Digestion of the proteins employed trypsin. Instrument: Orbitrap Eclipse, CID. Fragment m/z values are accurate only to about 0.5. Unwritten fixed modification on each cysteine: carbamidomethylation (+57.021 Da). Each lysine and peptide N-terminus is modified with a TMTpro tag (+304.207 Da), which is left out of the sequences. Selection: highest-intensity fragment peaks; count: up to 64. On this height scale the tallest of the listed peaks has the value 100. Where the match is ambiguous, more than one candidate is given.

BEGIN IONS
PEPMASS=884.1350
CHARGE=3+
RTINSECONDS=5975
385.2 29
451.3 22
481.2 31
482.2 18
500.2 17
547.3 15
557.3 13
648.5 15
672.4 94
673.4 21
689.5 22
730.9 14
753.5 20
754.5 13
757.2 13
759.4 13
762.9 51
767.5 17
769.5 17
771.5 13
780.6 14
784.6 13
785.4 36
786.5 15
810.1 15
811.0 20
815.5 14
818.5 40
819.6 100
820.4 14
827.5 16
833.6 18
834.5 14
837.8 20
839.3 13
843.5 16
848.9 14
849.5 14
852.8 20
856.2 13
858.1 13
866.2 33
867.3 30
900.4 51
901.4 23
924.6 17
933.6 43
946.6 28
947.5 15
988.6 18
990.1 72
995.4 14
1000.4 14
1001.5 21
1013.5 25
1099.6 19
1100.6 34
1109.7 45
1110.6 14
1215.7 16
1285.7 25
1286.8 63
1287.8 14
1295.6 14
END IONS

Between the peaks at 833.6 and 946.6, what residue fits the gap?
The spacing comes out at 113.0. That corresponds to leucine or isoleucine (L/I), residue mass 113.1.

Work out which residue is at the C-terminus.
R = arginine.

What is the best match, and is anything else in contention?
- TLGLGSLYGENDLLDLDGDPLR - 0.99

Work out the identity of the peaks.
ion	m/z
b13^2	819.6
y6	672.4
b16^2	990.1
b12^2	762.9
y8	900.4
b8	1109.7
b15^2	933.6
y7	785.4
y3	385.2
b7	946.6
y9	1013.5
y8+i	901.4
b4	689.5
y6+i	673.4
b6	833.6
b15-18^2	924.6
y4	500.2
y7-18	767.5
b7+i	947.5
y7+i	786.5
b6-18	815.5
b8+i	1110.6
y14^2	771.5
y5	557.3

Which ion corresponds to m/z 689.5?
Peak m/z 689.5 -> b4: the first 4 residues (TLGL), charge 1+.